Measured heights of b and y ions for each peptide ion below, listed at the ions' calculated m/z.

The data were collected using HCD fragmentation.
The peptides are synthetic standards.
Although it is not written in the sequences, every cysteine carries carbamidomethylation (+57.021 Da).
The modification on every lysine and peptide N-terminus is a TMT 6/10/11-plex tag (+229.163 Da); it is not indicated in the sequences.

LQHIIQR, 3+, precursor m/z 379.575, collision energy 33
175.119	39	y1+
265.176	1	y4++
303.178	18	y2+
304.690	24	b3++
333.706	8	y5++
343.254	34	b1+
361.232	4	b4++
416.262	92	y3+
471.313	100	b2+
529.346	46	y4+
608.372	30	b3+
666.405	5	y5+

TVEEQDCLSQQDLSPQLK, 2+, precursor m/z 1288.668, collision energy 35
331.218	17	b1+
376.276	45	y1+
430.286	17	b2+
489.360	24	y2+
559.329	23	b3+
617.418	4	y3+
688.371	21	b4+
714.471	100	y4+
801.503	33	y5+
816.430	14	b5+
914.587	24	y6+
931.457	42	b6+
1029.614	13	y7+
1091.488	22	b7+
1157.673	9	y8+
1204.572	20	b8+
1285.731	5	y9+
1291.604	12	b9+
1372.763	13	y10+
1419.662	8	b10+
1485.847	2	y11+
1547.721	6	b11+
1645.878	7	y12+
1662.748	18	b12+
1760.905	3	y13+
1775.832	7	b13+
1862.864	6	b14+

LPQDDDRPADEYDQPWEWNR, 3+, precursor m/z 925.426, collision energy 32
175.119	23	y1+
343.254	100	b1+
475.241	20	y3+
535.277	24	b7++
604.284	6	y4+
676.836	90	b10++
683.393	29	b4+
741.357	12	b11++
798.419	59	b5+
880.402	98	b13++
887.416	23	y6+
913.446	22	b6+
931.416	52	y14++
944.432	16	b14++
988.930	54	y15++
1015.474	51	y7+
1046.443	20	y16++
1130.501	9	y8+
1150.519	9	b17++
1216.512	41	y19++
1422.607	15	y10+

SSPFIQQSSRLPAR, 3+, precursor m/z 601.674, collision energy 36
175.119	66	y1+
317.202	13	b1+
343.209	21	y3+
350.217	3	y6++
393.733	3	y7++
404.234	34	b2+
456.293	13	y4+
457.762	3	y8++
501.287	3	b3+
521.791	5	y9++
578.333	3	y10++
648.355	100	b4+
674.365	21	b10++
700.394	24	y12++
730.907	11	b11++
743.910	16	y13++
761.440	37	b5+
779.433	11	b12++
786.458	3	y7+
814.952	45	b13++
889.498	13	b6+

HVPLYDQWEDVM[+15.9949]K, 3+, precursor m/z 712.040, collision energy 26
262.159	7	y2++
282.179	6	b3++
311.693	12	y3++
338.721	15	b4++
367.229	15	b1+
369.207	5	y4++
376.276	43	y1+
420.252	9	b5++
433.728	6	y5++
466.298	85	b2+
477.766	41	b6++
523.311	99	y2+
526.768	19	y6++
541.795	89	b7++
563.350	2	b3+
590.797	3	y7++
622.380	36	y3+
634.835	51	b8++
676.434	30	b4+
699.356	48	b9++
729.842	1	y9++
737.406	90	y4+
756.870	100	b10++
806.404	16	b11++
834.911	8	y11++
839.498	26	b5+
866.449	74	y5+
879.922	6	b12++
884.445	1	y12++
954.525	34	b6+
1052.528	28	y6+
1082.583	65	b7+
1180.587	4	y7+
1268.662	12	b8+
1295.614	4	y8+
1397.705	6	b9+
1458.677	1	y9+
1512.732	3	b10+

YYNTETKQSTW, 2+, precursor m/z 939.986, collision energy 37
393.234	100	b1+
556.297	49	b2+
670.340	39	b3+
679.871	22	b7++
743.901	41	b8++
771.387	29	b4+
787.417	23	b9++
837.941	17	b10++
878.493	34	y5+
900.430	79	b5+
979.541	47	y6+
1001.478	30	b6+
1209.631	21	y8+
1323.674	17	y9+
1486.738	27	y10+

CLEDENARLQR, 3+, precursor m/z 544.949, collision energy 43
175.119	100	y1+
286.685	4	y4++
303.178	24	y2+
322.204	11	y5++
379.225	37	y6++
390.201	96	b1+
416.262	39	y3+
443.746	93	y7++
501.260	21	y8++
503.285	58	b2+
565.781	7	y9++
609.293	16	b8++
622.323	18	y10++
632.328	38	b3+
729.864	16	b10++
747.354	82	b4+
876.397	16	b5+
886.485	4	y7+
990.440	6	b6+
1061.477	3	b7+

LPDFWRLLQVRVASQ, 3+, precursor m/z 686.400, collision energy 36
147.076	19	y1+
234.108	17	y2+
343.254	36	b1+
522.795	12	b6++
555.334	64	b3+
560.315	5	y5+
579.337	3	b7++
635.879	6	b8++
659.383	6	y6+
699.908	13	b9++
702.402	18	b4+
749.443	5	b10++
751.933	100	y12++
787.442	15	y7+
857.973	41	y14++
888.482	6	b5+
900.526	18	y8+
1013.610	16	y9+

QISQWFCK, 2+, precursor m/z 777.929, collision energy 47
358.229	100	b1+
376.276	19	y1+
471.313	21	b2+
536.306	17	y2+
558.345	17	b3+
683.375	9	y3+
686.403	13	b4+
869.454	3	y4+
872.483	2	b5+
1084.545	1	y6+

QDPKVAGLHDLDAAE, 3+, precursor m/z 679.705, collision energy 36
148.060	16	y1+
219.098	12	y2+
358.229	8	b1+
464.287	14	b4++
473.256	100	b2+
513.821	20	b5++
549.340	24	b6++
577.850	55	b7++
634.392	94	b8++
702.922	8	b9++
760.435	14	b10++
874.491	8	b12++

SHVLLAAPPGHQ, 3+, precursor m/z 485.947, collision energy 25
227.634	3	b2++
268.135	19	y5++
277.168	35	b3++
284.135	3	y2+
303.653	4	y6++
333.710	79	b4++
341.157	1	y3+
390.252	70	b5++
395.714	2	y8++
425.771	73	b6++
438.210	12	y4+
454.261	26	b2+
461.290	21	b7++
535.262	100	y5+
553.330	29	b3+
606.299	20	y6+
666.414	16	b4+
677.337	17	y7+
779.498	3	b5+
790.421	12	y8+
850.535	3	b6+
903.505	2	y9+
921.572	5	b7+

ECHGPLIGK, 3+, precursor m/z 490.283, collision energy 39
328.655	42	b3++
357.166	87	b4++
359.213	15	b1+
376.276	25	y1+
378.763	2	y5++
405.692	22	b5++
433.297	100	y2+
462.234	16	b6++
519.243	33	b2+
546.381	65	y3+
656.302	16	b3+
659.465	19	y4+
713.324	26	b4+
756.518	9	y5+
813.540	4	y6+

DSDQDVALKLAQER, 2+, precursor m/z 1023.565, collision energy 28
175.119	26	y1+
304.162	4	y2+
345.197	19	b1+
432.220	10	y3+
503.257	11	y4+
547.256	52	b3+
579.364	3	y8++
616.341	11	y5+
628.898	27	y9++
675.315	5	b4+
686.411	2	y10++
715.898	2	b9++
750.441	63	y11++
772.440	2	b10++
790.342	58	b5+
807.954	4	y12++
851.470	100	y13++
871.988	4	b12++
889.410	10	b6+
936.509	11	b13++
960.447	7	b7+
973.599	9	y6+
1073.531	6	b8+
1086.683	5	y7+
1157.720	8	y8+
1256.789	25	y9+
1371.816	2	y10+
1430.789	3	b9+
1499.874	10	y11+
1614.901	2	y12+
1701.933	3	y13+

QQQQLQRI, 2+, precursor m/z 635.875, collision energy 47
132.102	7	y1+
288.203	15	y2+
358.229	96	b1+
416.262	21	y3+
486.287	100	b2+
529.346	8	y4+
614.346	88	b3+
657.404	10	y5+
742.405	76	b4+
785.463	8	y6+
855.489	19	b5+
913.521	16	y7+